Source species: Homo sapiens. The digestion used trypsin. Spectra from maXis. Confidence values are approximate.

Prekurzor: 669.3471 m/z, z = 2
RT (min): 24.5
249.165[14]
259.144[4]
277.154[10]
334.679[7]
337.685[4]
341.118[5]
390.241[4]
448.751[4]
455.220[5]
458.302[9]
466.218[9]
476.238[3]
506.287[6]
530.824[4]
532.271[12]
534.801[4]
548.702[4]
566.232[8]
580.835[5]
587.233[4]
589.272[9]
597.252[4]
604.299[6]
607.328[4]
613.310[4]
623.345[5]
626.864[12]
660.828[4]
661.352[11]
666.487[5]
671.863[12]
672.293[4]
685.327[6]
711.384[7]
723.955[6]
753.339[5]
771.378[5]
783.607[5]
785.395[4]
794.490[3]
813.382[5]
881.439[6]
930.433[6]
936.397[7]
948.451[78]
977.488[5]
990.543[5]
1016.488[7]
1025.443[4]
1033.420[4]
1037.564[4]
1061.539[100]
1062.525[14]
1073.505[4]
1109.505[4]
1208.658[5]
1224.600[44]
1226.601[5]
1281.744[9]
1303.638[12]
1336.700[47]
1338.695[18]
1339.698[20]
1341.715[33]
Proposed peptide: IYLYT[Dehydrated]LNDNAR
Probability correct: 90%
Alternative assignments: none
Mods: dehydration on T5 | Formula: C61H92N16O18 | Calculated monoisotopic mass: 1336.6775 Da | Matched intensity: 41% | Protein: Fibronectin (FN1, P02751) | Protein positions: 1972-1982 | Organism: Homo sapiens | Residues the ladder does not order: T5-L6, N7-R11
Ion assignments: 589.272: y5; 785.395: y7; 948.451: y8; 1061.539: y9; 1224.600: y10; 277.154: b2; 390.241: b3; 685.327: y6-NH3; 930.433: y8-H2O; 466.218: y8-NH3++; 604.299: y10-NH3++; 259.144: b2-H2O; 660.828: precursor-NH3++